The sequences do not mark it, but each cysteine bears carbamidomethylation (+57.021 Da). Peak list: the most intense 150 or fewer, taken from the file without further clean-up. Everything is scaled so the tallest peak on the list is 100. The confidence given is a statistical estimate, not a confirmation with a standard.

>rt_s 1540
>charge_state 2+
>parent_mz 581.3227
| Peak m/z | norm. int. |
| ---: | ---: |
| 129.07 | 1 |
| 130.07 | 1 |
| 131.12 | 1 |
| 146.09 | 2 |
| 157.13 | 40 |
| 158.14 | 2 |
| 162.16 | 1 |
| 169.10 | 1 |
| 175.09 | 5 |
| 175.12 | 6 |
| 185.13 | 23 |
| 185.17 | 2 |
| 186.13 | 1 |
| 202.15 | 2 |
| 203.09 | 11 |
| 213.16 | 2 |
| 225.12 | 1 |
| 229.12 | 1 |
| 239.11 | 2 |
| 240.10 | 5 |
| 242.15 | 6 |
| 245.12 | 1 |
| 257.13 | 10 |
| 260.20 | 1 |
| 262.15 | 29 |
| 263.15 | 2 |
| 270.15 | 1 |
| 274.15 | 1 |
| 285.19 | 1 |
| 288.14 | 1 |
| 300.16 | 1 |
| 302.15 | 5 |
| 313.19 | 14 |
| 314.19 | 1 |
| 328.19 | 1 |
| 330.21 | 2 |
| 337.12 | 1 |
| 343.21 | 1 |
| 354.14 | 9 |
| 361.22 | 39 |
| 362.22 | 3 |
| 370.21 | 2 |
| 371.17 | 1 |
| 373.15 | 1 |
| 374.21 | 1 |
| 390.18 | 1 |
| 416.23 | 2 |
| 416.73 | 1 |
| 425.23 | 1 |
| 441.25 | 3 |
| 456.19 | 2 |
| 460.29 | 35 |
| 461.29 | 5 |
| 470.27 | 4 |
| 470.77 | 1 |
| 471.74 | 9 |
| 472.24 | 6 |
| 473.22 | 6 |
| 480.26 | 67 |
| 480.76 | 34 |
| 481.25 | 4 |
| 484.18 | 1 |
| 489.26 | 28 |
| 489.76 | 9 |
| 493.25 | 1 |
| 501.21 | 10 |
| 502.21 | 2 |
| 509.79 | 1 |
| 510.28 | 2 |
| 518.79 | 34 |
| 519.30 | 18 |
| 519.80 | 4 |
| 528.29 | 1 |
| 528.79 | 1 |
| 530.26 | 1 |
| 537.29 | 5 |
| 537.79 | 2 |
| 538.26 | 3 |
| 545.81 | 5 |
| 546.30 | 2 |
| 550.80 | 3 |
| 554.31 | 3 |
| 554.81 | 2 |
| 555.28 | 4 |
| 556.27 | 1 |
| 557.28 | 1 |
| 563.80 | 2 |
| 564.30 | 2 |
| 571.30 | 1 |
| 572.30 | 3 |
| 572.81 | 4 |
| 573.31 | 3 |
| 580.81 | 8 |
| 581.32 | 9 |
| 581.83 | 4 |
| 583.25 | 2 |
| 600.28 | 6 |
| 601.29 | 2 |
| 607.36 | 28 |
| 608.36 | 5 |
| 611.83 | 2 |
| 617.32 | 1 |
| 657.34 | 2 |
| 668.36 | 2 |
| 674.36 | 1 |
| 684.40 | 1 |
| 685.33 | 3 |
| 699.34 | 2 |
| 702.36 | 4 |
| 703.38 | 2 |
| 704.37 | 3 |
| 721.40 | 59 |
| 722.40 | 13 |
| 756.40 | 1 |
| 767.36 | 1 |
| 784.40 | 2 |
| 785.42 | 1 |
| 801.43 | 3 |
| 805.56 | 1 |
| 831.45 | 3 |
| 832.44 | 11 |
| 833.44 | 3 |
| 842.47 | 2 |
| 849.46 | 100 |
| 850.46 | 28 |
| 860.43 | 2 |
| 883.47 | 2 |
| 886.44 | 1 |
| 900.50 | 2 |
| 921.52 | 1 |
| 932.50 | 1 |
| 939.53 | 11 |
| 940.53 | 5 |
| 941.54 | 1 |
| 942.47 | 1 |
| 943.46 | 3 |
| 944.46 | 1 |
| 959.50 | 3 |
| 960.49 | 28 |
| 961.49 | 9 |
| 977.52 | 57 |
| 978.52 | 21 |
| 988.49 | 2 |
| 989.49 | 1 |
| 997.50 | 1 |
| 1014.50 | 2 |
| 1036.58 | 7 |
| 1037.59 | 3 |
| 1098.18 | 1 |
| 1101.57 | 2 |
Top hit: ALQQNFVVSR (confidence 99%)
Mods: none | Chemical formula: C51H84N16O15 | Precursor error: +0.6 ppm | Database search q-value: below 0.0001 | Neutral mass: 1160.631 Da | Order taken from the database: none
Peak annotations: 849.46 y7, 480.26 y8-H2O++, 721.40 y6, 977.52 y8, 157.13 a2, 361.22 y3, 460.29 y4, 480.76 y8-H2O++ 13C, 262.15 y2, 960.49 y8-NH3, 489.26 y8++, 607.36 y5, 850.46 y7 13C, 185.13 b2, 978.52 y8 13C, 313.19 b3, 722.40 y6 13C, 832.44 y7-NH3, 257.13 int QQ, 961.49 y8-NH3 13C, 489.76 y8++ 13C, 242.15 int LQ, 175.12 y1, 545.81 y9++, 461.29 y4 13C, 608.36 y5 13C, 537.29 y9-NH3++, 702.36 b6, 572.81 parent-NH3++, 441.25 b4, 685.33 b6-NH3, 801.43 b7, 362.22 y3 13C, 833.44 y7-NH3 13C, 538.26 b5-NH3, 831.45 y7-H2O, 704.37 y6-NH3, 416.23 y7-H2O++, 784.40 b7-NH3, 263.15 y2 13C, 546.30 y9++ 13C, 370.21 int LQQ, 158.14 a2 13C, 883.47 b8-NH3, 537.79 y9-NH3++ 13C, 900.50 b8, 390.18 int QNF, 285.19 a3, 425.23 y7++, 371.17 int QQN, 314.19 b3 13C, 416.73 y7-H2O++ 13C, 186.13 b2 13C, 343.21 y3-H2O, 245.12 y2-NH3

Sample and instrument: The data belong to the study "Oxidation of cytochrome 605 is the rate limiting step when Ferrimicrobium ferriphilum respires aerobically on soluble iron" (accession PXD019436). Biological source: Ferrimicrobium acidiphilum DSM 19497. The sample: strain: DSM 19497; material: cells. The protease used was trypsin. The instrument in this experiment was Orbitrap Fusion; ions were fragmented by HCD.